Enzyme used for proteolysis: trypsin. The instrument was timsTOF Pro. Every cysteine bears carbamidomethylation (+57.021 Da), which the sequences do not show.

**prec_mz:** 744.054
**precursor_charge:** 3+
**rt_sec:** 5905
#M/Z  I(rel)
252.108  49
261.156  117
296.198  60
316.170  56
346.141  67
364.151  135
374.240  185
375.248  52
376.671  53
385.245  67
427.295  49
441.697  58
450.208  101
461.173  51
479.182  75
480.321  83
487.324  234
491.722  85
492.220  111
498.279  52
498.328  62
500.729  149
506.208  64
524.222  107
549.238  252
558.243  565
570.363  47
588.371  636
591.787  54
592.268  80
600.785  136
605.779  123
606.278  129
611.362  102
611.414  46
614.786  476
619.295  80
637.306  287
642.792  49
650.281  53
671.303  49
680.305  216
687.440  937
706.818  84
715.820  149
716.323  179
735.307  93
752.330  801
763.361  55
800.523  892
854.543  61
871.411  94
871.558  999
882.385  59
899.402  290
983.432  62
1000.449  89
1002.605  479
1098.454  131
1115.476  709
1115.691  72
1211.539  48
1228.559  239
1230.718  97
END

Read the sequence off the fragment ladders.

At charge 3+, a precursor m/z of 744.054 gives a neutral mass of 2229.140 Da.

Beginning at water plus a proton (19.018), read the y ions from the C-terminus:
y2 261.156: +242.138 = tentatively E + L/I, or K + N, order unknown
y3 374.240: +113.084 = L/I
y4 487.324: +113.084 = L/I
y5 588.371: +101.047 = T
y6 687.440: +99.069 = V
y7 800.523: +113.083 = L/I
y8 871.558: +71.035 = A
y9 1002.605: +131.047 = M
y10 1115.691: +113.086 = L/I
y11 1230.718: +115.027 = D
From the end of the y ladder to the whole peptide (MH+): 999.43 = unidentified residues

b ions read from the N-terminal end; the starting point is a proton (1.007):
b2 252.108: +251.101 = tentatively H + N, order unknown
b ion 524.222: +272.114 = unidentified residues
b ion 637.306: +113.084 = L/I
b ion 752.330: +115.024 = D
b ion 899.402: +147.072 = F
b ion 1000.449: +101.047 = T
b ion 1115.476: +115.027 = D
b ion 1228.559: +113.083 = L/I

What the steps support is <gap 251.101><gap 272.114>LDFTDLMALVTLL<gap 242.138>; they leave the rest open. L = Leu or Ile.

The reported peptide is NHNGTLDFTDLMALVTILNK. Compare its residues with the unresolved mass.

251.101 = NH (calculated 251.102)
272.114 = NGT (calculated 272.112)
242.138 = NK (calculated 242.138)
Total: 2229.146 Da calculated, 2229.140 Da from the precursor.

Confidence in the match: 99%
Fragment annotation: [(261.156, "y2"), (374.240, "y3"), (487.324, "y4"), (588.371, "y5"), (687.440, "y6"), (800.523, "y7"), (871.558, "y8"), (1002.605, "y9"), (1115.691, "y10"), (1230.718, "y11"), (252.108, "b2"), (524.222, "b5"), (637.306, "b6"), (752.330, "b7"), (376.671, "b7++"), (899.402, "b8"), (450.208, "b8++"), (1000.449, "b9"), (500.729, "b9++"), (1115.476, "b10"), (558.243, "b10++"), (1228.559, "b11"), (614.786, "b11++"), (680.305, "b12++"), (715.820, "b13++"), (570.363, "y5-H2O"), (854.543, "y8-NH3"), (506.208, "b5-H2O"), (619.295, "b6-H2O"), (735.307, "b7-NH3"), (882.385, "b8-NH3"), (441.697, "b8-NH3++"), (983.432, "b9-NH3"), (491.722, "b9-H2O++"), (492.220, "b9-NH3++"), (1098.454, "b10-NH3"), (549.238, "b10-H2O++"), (1211.539, "b11-NH3"), (605.779, "b11-H2O++"), (606.278, "b11-NH3++"), (671.303, "b12-H2O++"), (706.818, "b13-H2O++"), (763.361, "b14-H2O++"), (871.411, "a8"), (316.170, "int. LMA"), (346.141, "int. DFT-H2O"), (364.151, "int. DFT"), (385.245, "int. ALVT"), (427.295, "int. LVTI"), (716.323, "b13++ iso1")]